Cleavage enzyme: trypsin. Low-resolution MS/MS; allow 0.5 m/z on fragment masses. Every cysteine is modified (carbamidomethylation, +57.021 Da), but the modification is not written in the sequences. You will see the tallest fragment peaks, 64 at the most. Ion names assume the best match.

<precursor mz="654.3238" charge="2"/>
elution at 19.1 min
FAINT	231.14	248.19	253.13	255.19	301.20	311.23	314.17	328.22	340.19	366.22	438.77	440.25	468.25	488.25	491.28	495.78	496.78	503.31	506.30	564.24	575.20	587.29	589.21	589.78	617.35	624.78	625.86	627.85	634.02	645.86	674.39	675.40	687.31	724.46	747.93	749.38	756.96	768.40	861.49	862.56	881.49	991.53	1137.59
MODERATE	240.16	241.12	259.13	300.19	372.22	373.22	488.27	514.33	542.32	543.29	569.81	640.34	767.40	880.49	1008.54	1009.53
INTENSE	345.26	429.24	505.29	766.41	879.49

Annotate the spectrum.
mz,ion
345.26,y3
505.29,y4
766.41,y6
879.49,y7
440.25,y7++
1008.54,y8
1137.59,y9
625.86,y10++
300.19,b3
429.24,b4
542.32,b5
328.22,y3-NH3
488.27,y4-NH3
749.38,y6-NH3
861.49,y7-H2O
862.56,y7-NH3
991.53,y8-NH3
514.33,a5
506.30,y4 isotope
767.40,y6 isotope
880.49,y7 isotope
1009.53,y8 isotope

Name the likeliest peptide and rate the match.
GLEELNFCGIR
Match probability: 99%